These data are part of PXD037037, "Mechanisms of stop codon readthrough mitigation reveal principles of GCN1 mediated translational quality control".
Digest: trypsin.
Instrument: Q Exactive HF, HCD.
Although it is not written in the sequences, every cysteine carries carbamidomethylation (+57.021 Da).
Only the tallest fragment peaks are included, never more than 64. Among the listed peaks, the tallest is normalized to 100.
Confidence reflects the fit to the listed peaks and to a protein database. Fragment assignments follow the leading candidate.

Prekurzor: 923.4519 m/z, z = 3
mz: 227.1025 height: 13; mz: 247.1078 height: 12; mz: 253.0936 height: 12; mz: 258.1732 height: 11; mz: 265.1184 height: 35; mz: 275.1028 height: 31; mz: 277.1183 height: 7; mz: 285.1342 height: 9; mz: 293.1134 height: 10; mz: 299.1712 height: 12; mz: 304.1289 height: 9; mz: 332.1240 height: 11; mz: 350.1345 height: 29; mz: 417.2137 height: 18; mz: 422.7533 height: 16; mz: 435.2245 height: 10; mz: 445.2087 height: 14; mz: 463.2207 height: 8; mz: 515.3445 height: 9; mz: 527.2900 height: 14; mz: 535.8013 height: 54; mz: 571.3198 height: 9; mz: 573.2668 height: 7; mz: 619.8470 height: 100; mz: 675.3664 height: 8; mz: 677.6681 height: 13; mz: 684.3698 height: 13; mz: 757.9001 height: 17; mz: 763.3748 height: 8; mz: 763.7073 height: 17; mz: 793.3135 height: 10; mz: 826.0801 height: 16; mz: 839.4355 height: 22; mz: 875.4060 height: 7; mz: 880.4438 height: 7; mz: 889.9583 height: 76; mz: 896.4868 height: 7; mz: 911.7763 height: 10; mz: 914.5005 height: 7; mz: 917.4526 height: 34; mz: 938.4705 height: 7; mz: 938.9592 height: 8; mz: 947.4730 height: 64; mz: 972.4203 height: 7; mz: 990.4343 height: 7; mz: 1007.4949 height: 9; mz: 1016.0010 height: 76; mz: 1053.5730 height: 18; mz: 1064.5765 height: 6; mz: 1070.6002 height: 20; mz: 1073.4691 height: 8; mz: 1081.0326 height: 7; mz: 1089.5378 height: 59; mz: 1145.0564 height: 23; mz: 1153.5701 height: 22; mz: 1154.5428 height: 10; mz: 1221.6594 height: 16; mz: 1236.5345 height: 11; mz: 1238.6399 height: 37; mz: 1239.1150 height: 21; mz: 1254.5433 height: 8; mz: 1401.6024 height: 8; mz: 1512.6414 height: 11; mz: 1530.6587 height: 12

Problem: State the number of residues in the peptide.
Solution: Number of residues: 23.

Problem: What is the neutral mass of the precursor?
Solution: Multiplying (m/z − 1.00728) by 3 gives a neutral mass of 2767.334 Da.

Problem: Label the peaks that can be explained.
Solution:
515.3445	y4
258.1732	y4++
422.7533	y7++
1070.6002	y9
535.8013	y9++
571.3198	y10++
619.8470	y11++
684.3698	y12++
757.9001	y13++
839.4355	y14++
889.9583	y15++
947.4730	y16++
1016.0010	y17++
1089.5378	y18++
1153.5701	y19++
826.0801	y21+++
293.1134	b2
350.1345	b3
463.2207	b4
875.4060	b7
990.4343	b8
1254.5433	b10
1401.6024	b11
1530.6587	b12
1053.5730	y9-NH3
527.2900	y9-NH3++
1221.6594	y11-NH3
675.3664	y12-H2O++
938.4705	y16-H2O++
938.9592	y16-NH3++
1007.4949	y17-NH3++
1081.0326	y18-NH3++
1145.0564	y19-NH3++
275.1028	b2-H2O
332.1240	b3-H2O
445.2087	b4-H2O
573.2668	b5-H2O
972.4203	b8-H2O
1073.4691	b9-H2O
1236.5345	b10-H2O
1512.6414	b12-H2O
265.1184	a2
435.2245	a4
917.4526	prec-H2O+++
227.1025	int. EP
253.0936	int. HD
277.1183	int. FE
285.1342	int. FH
299.1712	int. GLQ

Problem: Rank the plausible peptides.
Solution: EYGLQFHDTYFEPAPEVTEALRR, 0.99